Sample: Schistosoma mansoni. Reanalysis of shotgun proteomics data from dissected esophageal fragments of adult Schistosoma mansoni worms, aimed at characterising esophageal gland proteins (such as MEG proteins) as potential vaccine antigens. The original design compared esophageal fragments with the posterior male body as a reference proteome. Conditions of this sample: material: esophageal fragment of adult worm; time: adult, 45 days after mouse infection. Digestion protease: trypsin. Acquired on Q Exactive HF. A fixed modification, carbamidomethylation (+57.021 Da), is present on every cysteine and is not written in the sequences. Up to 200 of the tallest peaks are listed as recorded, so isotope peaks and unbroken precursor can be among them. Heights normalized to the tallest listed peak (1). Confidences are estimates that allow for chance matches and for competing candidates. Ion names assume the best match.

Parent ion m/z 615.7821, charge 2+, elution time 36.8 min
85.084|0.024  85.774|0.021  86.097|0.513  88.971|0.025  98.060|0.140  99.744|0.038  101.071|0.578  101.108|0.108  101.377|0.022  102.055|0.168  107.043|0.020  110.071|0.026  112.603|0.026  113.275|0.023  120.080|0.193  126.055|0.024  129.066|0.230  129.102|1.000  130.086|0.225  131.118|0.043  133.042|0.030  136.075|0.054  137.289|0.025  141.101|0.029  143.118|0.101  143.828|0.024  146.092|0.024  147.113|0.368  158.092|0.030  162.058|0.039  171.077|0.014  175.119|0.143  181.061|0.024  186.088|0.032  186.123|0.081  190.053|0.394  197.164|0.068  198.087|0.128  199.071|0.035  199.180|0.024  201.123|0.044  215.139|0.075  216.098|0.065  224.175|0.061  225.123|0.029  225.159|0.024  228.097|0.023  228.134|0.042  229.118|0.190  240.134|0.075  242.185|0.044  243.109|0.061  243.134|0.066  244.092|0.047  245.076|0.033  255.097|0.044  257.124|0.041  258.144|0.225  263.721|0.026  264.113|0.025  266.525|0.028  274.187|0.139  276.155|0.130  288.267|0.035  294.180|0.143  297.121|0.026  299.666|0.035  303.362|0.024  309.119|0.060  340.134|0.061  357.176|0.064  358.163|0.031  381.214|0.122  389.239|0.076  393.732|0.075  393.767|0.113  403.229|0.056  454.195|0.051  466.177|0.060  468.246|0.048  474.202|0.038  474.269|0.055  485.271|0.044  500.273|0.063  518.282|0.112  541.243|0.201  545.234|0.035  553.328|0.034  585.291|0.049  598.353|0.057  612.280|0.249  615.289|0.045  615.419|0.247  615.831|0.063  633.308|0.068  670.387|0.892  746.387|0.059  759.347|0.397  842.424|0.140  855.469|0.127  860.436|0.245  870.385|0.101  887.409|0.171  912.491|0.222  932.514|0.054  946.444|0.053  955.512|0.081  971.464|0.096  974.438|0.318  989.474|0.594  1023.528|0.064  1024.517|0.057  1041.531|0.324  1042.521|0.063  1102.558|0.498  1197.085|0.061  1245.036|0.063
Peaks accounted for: a2 = 101.071, immonium K = 101.108, immonium F = 120.080, b2 = 129.066, y1-H2O = 129.102, y1-NH3 = 130.086, immonium C(cam) = 133.042, y1 = 147.113, b3 = 257.124, y2 = 294.180, y3 = 381.214, internal FACS = 466.177, y4 = 541.243, y5 = 612.280, y6 = 759.347, y7-NH3 = 870.385, y7 = 887.409, y8 = 974.438
Peptide call: GAQSQFACSFK, 99%
Precursor mass error: -0.2 ppm
Intensity explained: 33%
Cleavages seen: 9 of 10
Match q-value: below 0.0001
Protein: Putative centaurin alpha (A0A3Q0KKI3)
Taxon: Schistosoma mansoni
Order taken from the database: G1-A2
Probable second peptide in the scan: KLENLDELEK (2+), giving b2 = 242.185, y2 = 276.155, y3 = 389.239, b4 = 485.271, y4 = 518.282, b5 = 598.353, y5 = 633.308, y6 = 746.387, b7 = 842.424, y7 = 860.436, b8 = 955.512, y8 = 989.474, y9 = 1102.558